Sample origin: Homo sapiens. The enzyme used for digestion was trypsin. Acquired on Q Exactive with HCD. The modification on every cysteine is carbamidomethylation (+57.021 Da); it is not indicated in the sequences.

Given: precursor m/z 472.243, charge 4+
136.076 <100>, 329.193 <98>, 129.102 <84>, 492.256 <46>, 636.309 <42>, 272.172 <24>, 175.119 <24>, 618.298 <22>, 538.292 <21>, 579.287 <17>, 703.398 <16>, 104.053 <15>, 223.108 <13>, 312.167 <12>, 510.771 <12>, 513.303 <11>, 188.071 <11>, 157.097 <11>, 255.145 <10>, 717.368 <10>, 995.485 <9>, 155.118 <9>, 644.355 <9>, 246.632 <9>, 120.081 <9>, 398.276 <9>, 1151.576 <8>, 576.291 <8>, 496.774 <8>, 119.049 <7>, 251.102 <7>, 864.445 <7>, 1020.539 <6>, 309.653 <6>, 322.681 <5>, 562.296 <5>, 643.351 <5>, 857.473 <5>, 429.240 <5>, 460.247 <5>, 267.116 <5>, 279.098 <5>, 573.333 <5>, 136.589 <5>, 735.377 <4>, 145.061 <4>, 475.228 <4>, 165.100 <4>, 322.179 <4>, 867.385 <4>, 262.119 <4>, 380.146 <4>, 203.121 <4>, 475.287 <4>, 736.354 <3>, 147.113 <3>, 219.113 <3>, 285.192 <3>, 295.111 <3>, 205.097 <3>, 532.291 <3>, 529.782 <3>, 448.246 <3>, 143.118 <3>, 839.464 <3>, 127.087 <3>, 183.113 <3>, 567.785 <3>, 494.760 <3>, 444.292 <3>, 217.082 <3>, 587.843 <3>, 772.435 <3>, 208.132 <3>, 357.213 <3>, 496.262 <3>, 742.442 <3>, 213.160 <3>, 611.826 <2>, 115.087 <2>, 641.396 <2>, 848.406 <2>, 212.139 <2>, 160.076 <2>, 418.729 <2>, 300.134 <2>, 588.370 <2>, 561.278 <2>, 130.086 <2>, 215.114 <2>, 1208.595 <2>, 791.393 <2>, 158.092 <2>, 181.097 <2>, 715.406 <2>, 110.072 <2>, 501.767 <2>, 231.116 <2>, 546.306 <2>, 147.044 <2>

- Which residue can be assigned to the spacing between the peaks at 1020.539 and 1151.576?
  A difference of 131.037 is observed; it matches methionine (M), residue mass 131.040.

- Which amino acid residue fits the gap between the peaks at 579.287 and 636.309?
  The residue matching the gap of 57.022 is glycine (G), residue mass 57.021.

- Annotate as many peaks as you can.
  immonium M 104.053; a2 129.102; immonium Y 136.076; y2++ 136.589; internal GS 145.061; b2 157.097; y1-NH3 158.092; y3++ 165.100; y1 175.119; internal MV-CO 203.121; internal TD 217.082; internal SY-CO 223.108; internal MV 231.116; y4++ 246.632; internal SY 251.102; y2-NH3 255.145; internal YM-CO 267.116; y2 272.172; internal DY 279.098; b3 285.192; internal YM 295.111; y6-H2O++ 309.653; y3-NH3 312.167; y3 329.193; internal KID 357.213; internal TDY 380.146; b4 398.276; b8++ 429.240; y4-NH3 475.228; y4 492.256; b9-H2O++ 501.767; b9++ 510.771; b5 513.303; y5-H2O 561.278; b10++ 576.291; y5 579.287; y6-H2O 618.298; y6 636.309; b6 641.396; y7-H2O 717.368; y7 735.377; b7 742.442; b8-H2O 839.464; y8-H2O 848.406; b8 857.473; b9 1020.539; b10 1151.576

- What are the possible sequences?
  * GVKIDKTDYMVGSYGPR - secure

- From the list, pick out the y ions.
  y1, y2, y3, y4, y5, y6 and y7.